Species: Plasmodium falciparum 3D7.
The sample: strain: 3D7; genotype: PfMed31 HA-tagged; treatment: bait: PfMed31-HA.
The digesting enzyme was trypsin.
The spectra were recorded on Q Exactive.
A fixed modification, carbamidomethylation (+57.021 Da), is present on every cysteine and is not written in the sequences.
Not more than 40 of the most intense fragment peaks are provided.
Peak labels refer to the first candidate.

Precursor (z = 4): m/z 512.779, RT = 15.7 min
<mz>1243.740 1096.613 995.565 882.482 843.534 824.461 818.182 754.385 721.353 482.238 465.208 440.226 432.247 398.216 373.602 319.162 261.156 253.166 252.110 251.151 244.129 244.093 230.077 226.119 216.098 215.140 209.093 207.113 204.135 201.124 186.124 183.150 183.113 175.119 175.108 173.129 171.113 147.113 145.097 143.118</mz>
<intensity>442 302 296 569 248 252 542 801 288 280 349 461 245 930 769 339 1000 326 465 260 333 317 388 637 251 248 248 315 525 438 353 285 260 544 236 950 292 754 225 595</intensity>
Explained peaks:
147.113  y1
261.156  y2
398.216  y3
754.385  y6
882.482  y7
995.565  y8
1096.613  y9
230.077  b2
432.247  b11+++
244.129  y2-NH3
482.238  b4-NH3
Candidate: NDIRPLNETLKNEIHNK
Confidence: very strong
Modifications: none
Calculated mass: 2047.0811 Da
Protein: P-type Ca(2+) transporter (PF3D7_0106300, Q76NN8)
Location: 733-749
Measured neutral mass: 2047.087 Da
Order not fixed by the main ion series: N1-D2, I3-E8, N12-I14